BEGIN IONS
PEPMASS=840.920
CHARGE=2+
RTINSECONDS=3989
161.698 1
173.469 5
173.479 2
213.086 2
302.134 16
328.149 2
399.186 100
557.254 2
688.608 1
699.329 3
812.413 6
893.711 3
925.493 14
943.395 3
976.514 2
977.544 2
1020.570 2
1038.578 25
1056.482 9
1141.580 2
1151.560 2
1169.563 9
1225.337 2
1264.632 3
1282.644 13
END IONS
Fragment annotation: 399.186: y4, 302.134: y3, 1282.644: b12, 1169.563: b11, 1056.482: b10, 943.395: b9, 1264.632: b12-H2O, 1151.560: b11-H2O, 213.086: int PD, 557.254: b5
Peptide: DEPKSGEEALIIPPDA
Probability: 0.90
Mods: none; Theoretical neutral mass: 1679.8254 Da; Explained intensity: 69%; Bonds covered: 6 of 15; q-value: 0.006; From protein: Integral membrane protein 2B (ITM2B, Q9Y287); Protein positions: 18-33; Residues the ladder does not order: D1-S5, G6-A9, P14-A16

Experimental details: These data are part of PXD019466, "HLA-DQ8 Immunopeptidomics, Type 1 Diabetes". The biological material was derived from Homo sapiens. The workflow contained no protease digestion step. Recorded on Orbitrap Fusion.